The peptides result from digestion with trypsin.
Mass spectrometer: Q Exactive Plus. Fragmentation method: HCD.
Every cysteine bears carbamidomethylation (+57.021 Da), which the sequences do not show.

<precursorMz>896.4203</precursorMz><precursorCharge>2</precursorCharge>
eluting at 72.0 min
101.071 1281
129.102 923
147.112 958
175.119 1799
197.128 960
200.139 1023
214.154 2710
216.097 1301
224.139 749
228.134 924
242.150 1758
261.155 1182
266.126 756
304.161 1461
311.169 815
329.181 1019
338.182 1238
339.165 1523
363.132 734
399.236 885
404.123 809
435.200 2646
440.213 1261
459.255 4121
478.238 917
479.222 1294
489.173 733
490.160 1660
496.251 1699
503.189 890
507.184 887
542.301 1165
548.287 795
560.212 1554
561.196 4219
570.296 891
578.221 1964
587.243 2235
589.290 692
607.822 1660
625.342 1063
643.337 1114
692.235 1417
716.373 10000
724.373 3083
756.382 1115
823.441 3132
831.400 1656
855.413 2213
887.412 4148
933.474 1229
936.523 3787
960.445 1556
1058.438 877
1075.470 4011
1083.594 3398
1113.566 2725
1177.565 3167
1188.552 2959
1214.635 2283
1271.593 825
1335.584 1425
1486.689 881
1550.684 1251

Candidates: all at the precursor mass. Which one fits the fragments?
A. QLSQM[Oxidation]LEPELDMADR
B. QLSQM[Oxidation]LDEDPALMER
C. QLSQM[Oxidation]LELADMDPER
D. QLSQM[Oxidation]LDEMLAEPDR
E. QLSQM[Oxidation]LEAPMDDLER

B - QLSQM[Oxidation]LDEDPALMER. b and y ions that find a matching peak: 7 for A, 13 for B, 8 for C, 9 for D and 8 for E.

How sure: confident, 99%
Fragment annotation:
| m/z | ion |
|---|---|
| 175.12 | y1 +R |
| 304.16 | y2 +E |
| 435.20 | y3 +M |
| 548.29 | y4 +L |
| 716.37 | y6 +PA |
| 831.40 | y7 +D |
| 960.45 | y8 +E |
| 1075.47 | y9 +D |
| 1188.55 | y10 +L |
| 1335.58 | y11 +M[Oxidation] |
| 1550.68 | y13 +SQ |
| 242.15 | b2 +QL |
| 329.18 | b3 +S |
| 1271.59 | y11-CH4SO |
| 1486.69 | y13-CH4SO |
| 224.14 | b2-H2O |
| 311.17 | b3-H2O |
| 440.21 | b4-NH3 |
| 587.24 | b5-NH3 |
| 1058.44 | b9-H2O |
| 101.07 | a1 |
| 214.15 | a2 |
| 887.41 | p-H2O++ |
| 216.10 | int. SQ |
| 363.13 | int. SQM[Oxidation] |